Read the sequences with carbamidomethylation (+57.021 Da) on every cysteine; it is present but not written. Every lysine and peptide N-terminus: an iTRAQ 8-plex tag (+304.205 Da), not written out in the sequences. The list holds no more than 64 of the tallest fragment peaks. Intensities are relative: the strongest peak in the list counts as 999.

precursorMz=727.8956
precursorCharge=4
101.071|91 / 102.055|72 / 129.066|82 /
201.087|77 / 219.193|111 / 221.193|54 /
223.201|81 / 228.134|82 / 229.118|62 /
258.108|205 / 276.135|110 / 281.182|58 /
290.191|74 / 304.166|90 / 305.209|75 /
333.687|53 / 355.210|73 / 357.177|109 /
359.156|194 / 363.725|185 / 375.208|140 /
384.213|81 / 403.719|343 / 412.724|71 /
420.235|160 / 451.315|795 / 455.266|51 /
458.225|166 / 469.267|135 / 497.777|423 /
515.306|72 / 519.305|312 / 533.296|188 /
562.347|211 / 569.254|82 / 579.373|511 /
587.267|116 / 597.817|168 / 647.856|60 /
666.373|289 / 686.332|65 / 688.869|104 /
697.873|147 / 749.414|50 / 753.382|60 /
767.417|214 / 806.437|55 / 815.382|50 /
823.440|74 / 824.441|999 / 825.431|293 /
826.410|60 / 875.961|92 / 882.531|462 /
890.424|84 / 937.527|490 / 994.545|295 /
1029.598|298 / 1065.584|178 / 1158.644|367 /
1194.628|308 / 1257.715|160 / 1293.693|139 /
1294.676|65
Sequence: DVFTGIGAEVTEQVEFGVFQK
Reliability: 99%
Alternative assignments: none in contention
Formula: C119[13C]14H206N30[15N]2O40 | Theoretical neutral mass: 2907.5479 Da | Precursor mass error: +1.8 ppm | Bond coverage: 17 of 20 | Protein match: Photosystem II CP47 reaction center protein (psbB, A0A6B9XNA4) | Location: 477-497 | Precursor neutral mass: 2907.553 Da | Order taken from the database: T11-Q13, G17-V18
Peak labels: 101.071 [imm(Q)], 102.055 [imm(E)], 129.066 [int(GA)], 201.087 [int(AE)], 228.134 [int(QV)], 229.118 [int(EV)], 258.108 [int(EQ)], 276.135 [int(FQ)], 290.191 [y2++], 304.166 [int(FGV)], 305.209 [tag ion], 355.210 [y3-NH3++], 357.177 [int(EQV)], 359.156 [int(TEQ)], 363.725 [y3++], 420.235 [b1], 451.315 [y1], 458.225 [int(VTEQ)], 515.306 [y6++], 519.305 [b2], 562.347 [y2-NH3], 579.373 [y2], 666.373 [b3], 749.414 [b4-H2O], 767.417 [b4], 806.437 [b5-H2O], 824.441 [b5], 882.531 [y5], 937.527 [b6], 994.545 [b7], 1029.598 [y6], 1065.584 [b8], 1158.644 [y7], 1194.628 [b9], 1257.715 [y8], 1293.693 [b10]

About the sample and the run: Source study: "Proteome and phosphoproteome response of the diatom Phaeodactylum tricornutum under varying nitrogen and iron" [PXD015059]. Source species: Phaeodactylum tricornutum. Digestion of the proteins employed trypsin. These spectra were measured on LTQ Orbitrap Velos.